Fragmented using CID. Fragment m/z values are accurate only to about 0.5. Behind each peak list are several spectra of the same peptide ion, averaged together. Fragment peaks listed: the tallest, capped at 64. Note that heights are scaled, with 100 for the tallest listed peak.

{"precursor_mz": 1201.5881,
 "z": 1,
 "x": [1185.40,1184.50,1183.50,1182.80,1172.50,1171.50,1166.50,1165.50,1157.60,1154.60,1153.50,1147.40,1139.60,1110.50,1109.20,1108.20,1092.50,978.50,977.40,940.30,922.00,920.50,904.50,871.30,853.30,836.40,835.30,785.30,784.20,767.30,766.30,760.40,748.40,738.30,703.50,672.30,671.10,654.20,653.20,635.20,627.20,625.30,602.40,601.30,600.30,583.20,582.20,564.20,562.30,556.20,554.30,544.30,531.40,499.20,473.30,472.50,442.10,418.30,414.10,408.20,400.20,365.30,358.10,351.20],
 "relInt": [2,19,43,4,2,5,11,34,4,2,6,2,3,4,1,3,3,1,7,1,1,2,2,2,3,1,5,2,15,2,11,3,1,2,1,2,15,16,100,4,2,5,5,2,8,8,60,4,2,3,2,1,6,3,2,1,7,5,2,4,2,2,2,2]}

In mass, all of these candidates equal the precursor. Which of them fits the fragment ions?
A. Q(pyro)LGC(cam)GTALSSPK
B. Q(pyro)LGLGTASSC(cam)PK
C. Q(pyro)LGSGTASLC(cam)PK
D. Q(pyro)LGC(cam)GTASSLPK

Choice A (Q(pyro)LGC(cam)GTALSSPK).

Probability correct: 99%
Ion assignments:
653.20: b7-H2O+
582.20: b6-H2O+
1183.50: precursor-H2O+
654.20: b7-H2O+ M+1
671.10: b7+
784.20: b8+
766.30: b8-H2O+
600.30: b6+
583.20: b6-H2O+ M+1
785.30: b8+ M+1
601.30: b6+ M+1